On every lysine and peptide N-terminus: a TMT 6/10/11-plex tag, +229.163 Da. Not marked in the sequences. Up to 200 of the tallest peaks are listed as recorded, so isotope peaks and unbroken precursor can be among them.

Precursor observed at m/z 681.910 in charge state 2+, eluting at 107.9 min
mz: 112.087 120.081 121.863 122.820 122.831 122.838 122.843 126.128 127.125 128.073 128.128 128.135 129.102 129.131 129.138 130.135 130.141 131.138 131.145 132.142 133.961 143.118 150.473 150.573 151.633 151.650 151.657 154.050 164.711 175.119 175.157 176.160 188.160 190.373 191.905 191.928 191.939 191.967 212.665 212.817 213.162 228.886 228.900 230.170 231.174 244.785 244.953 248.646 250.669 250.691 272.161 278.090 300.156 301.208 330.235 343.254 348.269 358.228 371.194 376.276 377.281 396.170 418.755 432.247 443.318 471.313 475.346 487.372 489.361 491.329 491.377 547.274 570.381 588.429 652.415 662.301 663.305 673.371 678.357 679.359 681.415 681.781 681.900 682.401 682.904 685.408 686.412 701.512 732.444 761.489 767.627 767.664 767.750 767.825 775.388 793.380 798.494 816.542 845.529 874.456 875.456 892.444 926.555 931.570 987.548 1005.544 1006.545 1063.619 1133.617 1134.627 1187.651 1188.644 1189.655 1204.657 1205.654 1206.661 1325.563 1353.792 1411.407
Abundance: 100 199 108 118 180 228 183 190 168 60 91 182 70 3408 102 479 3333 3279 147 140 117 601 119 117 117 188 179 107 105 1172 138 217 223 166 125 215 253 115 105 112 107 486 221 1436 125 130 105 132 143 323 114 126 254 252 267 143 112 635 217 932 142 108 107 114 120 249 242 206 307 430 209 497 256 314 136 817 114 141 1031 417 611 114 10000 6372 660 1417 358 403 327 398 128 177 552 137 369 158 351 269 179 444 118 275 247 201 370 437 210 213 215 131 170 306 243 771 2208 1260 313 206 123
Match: AMN(+0.98)DIVLK
Match confidence: 99%
Monoisotopic mass: 1361.7994 Da; Share of listed intensity explained: 31%; Backbone bonds with an ion: 7 of 7; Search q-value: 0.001; Species: Lacticaseibacillus rhamnosus; Stretches of unproven order: none
Peak labels: reporter ion (126.128), reporter ion (127.125), reporter ion (128.128), reporter ion (128.135), reporter ion (129.131), reporter ion (129.138), reporter ion (130.135), reporter ion (130.141), reporter ion (131.138), reporter ion (131.145), reporter ion M+1 (132.142), cleaved tag (230.170), cleaved tag M+1 (231.174), b(1) (301.208), y(1) (376.276), y(1) M+1 (377.281), b(2) (432.247), y(2) (489.361), b(3) (547.274), y(3) (588.429), b(4) (662.301), b(4) M+1 (663.305), y(4) (701.512), b(5) (775.388), y(5) (816.542), b(6) (874.456), b(6) M+1 (875.456), y(6) (931.570), b(7) (987.548)

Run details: Species of origin: Lacticaseibacillus rhamnosus. Conditions of this sample: strain: BS-Pro-8 (KCTC 15876BP); material: bacterial vesicles (extracellular vesicles and cell-derived vesicles, pooled); method: TMT 6-plex, nano-LC C18, Orbitrap Exploris 480; tmt channels: extracellular vesicles and cell-derived vesicles. Proteins were cut into peptides with trypsin. Ion dissociation was performed by HCD.